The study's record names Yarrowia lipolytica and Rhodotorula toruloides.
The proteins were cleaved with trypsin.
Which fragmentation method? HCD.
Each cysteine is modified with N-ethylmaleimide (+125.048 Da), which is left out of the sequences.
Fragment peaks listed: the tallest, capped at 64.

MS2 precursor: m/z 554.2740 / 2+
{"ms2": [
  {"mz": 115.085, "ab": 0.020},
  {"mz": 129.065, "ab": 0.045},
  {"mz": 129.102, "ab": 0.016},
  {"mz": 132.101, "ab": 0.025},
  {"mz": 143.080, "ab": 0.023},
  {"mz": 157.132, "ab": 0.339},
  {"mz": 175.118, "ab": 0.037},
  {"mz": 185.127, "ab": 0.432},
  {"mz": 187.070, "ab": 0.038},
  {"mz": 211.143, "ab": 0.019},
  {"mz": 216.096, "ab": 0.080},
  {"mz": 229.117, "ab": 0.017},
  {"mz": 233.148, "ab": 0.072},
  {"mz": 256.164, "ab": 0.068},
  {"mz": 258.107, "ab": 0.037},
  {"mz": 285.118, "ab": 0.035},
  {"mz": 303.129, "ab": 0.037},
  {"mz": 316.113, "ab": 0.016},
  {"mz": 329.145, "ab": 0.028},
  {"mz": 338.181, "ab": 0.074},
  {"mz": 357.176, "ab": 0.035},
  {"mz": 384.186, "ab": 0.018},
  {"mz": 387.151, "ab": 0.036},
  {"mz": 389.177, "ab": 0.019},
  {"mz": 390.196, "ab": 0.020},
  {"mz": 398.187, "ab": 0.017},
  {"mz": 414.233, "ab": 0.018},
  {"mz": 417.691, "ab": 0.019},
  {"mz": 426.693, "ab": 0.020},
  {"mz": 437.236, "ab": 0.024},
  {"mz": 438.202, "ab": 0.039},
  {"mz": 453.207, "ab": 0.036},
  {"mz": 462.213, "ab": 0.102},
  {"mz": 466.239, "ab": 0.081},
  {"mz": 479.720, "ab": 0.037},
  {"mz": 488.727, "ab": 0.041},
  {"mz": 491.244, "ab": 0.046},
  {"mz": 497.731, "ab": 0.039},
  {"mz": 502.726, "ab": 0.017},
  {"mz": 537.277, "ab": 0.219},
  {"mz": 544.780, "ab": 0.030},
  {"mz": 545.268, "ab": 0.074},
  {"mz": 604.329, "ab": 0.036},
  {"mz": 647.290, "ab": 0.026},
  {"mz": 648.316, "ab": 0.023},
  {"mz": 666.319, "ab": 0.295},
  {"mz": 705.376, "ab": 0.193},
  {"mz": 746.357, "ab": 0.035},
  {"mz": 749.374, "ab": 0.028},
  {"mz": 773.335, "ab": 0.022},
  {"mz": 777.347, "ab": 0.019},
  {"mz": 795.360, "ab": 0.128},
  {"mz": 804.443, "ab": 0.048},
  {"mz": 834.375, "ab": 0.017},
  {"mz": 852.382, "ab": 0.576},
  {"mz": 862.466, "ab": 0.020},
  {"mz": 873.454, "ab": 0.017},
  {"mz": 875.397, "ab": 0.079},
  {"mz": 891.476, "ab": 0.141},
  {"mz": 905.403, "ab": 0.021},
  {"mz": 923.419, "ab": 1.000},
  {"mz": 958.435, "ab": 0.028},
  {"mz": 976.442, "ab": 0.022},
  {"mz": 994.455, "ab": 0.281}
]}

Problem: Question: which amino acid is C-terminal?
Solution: Arginine, written R.

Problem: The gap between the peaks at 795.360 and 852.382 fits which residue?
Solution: The match is glycine (G): gap 57.022, residue mass 57.021.

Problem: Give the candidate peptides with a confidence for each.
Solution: LAAGEEAQYR (prob. 99%)

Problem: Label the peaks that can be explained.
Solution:
* 115.085 = internal AA-28
* 129.065 = internal AG
* 143.080 = internal AA
* 157.132 = a2
* 175.118 = y1
* 185.127 = b2
* 187.070 = internal GE
* 256.164 = b3
* 258.107 = internal AGE
* 316.113 = internal GEE
* 329.145 = internal EAQ
* 338.181 = y2
* 387.151 = internal AGEE
* 389.177 = y6-18(2+)
* 398.187 = y6(2+)
* 417.691 = y7-18(2+)
* 426.693 = y7(2+)
* 453.207 = y8-18(2+)
* 462.213 = y8(2+)
* 466.239 = y3
* 488.727 = y9-18(2+)
* 497.731 = y9(2+)
* 537.277 = y4
* 545.268 = precursor-18(2+)
* 666.319 = y5
* 777.347 = y6-18
* 795.360 = y6
* 834.375 = y7-18
* 852.382 = y7
* 905.403 = y8-18
* 923.419 = y8
* 976.442 = y9-18
* 994.455 = y9

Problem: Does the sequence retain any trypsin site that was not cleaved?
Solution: Zero missed sites.

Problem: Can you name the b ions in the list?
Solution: b2 and b3.

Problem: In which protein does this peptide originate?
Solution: BY PROTMAP: gi|342319493|gb|EGU11441.1| Proteophosphoglycan ppg4 [Rhodotorula glutinis ATCC 204091] (FGENESH: predicted gene_13.138, A0A0K3CP30, Rhodotorula toruloides), residues 370 to 379 (not unique: other genes encoding it, 3).